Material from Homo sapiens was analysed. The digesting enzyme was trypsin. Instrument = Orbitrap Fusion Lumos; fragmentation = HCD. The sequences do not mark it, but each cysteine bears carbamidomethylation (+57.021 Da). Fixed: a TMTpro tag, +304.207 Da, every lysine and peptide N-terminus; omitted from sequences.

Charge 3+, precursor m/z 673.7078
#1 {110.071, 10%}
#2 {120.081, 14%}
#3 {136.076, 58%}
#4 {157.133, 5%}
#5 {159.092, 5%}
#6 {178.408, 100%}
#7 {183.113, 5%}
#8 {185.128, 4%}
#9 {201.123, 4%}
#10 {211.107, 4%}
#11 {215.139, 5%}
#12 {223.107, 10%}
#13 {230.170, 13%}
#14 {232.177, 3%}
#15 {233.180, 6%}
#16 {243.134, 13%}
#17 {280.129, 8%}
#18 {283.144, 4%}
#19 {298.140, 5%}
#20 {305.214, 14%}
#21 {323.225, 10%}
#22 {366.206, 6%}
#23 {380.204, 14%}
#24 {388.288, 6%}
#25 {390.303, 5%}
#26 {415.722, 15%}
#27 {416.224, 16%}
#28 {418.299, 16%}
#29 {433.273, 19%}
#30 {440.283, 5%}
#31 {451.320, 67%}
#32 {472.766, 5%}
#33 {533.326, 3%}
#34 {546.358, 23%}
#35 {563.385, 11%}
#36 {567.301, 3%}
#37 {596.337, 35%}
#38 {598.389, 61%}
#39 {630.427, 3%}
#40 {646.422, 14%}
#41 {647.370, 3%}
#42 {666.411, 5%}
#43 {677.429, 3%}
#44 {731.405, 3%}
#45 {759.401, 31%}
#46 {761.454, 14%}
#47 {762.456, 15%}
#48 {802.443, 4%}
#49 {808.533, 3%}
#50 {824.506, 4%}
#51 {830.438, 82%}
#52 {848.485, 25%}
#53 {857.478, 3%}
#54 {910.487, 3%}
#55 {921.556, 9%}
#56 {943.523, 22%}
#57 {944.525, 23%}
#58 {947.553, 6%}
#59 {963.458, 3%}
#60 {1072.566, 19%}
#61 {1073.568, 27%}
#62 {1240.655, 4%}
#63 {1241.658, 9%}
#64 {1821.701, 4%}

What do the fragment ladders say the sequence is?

Precursor neutral mass is 2018.102 Da (m/z 673.7078, charge state 3+).

y series, C-terminal end first, starting from the mass of water plus a proton (19.018):
y1 451.320: +432.302 = K(+304.21)
y2 598.389: +147.069 = F
y3 761.454: +163.065 = Y
y4 848.485: +87.031 = S
y5 947.553: +99.068 = V
Intact peptide (MH+) less the final y ion: 1071.56 = a gap, left open

Take a proton (1.007) as the start and read the b series from the N-terminus:
b1 433.273: +432.266 = Q with the terminal +304.21
b2 596.337: +163.064 = Y
b3 759.401: +163.064 = Y
b4 830.438: +71.037 = A
b5 943.523: +113.085 = L/I
b6 1072.566: +129.043 = E

With a calculated mass of 2018.101 Da, QYYALEVSYFK is the matched peptide. Note that the steps do not separate L from I.

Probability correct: 0.99
Annotation: Imm-F (120.08), Imm-Y (136.08), internal AL-CO (157.13), internal AL (185.13), internal LE-CO (215.14), internal LE (243.13), intact tag (305.21), b1 (433.27), y1 (451.32), b2 (596.34), y2 (598.39), a3 (731.41), b3 (759.40), y3 (761.45), a4 (802.44), b4 (830.44), y4 (848.49), b5 (943.52), b5 13C (944.53), y5 (947.55), b6 (1072.57), b8-H2O (1240.66)